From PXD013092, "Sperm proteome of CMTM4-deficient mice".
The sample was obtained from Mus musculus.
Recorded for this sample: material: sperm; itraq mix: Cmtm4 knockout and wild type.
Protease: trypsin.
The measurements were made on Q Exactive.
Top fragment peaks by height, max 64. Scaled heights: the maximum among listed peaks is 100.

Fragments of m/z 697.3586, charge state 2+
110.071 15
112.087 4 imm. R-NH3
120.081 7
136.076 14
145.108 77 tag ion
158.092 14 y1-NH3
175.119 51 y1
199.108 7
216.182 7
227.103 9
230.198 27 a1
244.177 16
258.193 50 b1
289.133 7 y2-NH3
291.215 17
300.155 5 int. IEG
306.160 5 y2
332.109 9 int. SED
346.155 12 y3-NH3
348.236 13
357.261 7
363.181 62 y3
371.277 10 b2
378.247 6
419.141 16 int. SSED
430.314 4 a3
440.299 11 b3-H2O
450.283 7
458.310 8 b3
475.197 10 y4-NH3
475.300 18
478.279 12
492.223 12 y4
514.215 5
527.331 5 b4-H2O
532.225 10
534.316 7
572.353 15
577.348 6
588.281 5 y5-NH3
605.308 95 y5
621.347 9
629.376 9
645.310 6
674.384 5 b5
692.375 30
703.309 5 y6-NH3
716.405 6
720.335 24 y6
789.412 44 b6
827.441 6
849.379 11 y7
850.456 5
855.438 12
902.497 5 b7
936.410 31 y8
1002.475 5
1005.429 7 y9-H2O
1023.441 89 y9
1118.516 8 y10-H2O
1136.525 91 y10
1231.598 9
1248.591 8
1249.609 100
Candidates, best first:
1. [iTRAQ4plex]-LLSSEDIEGMR - 0.99
Modifications: an iTRAQ 4-plex tag on the N-terminus
Elemental formula: C55[13C]3H100N15[15N]O21S
Theoretical neutral mass: 1392.7041 Da
Error: -1.0 ppm
Matched intensity: 67%
Neutral mass: 1392.703 Da
Stretches of unproven order: none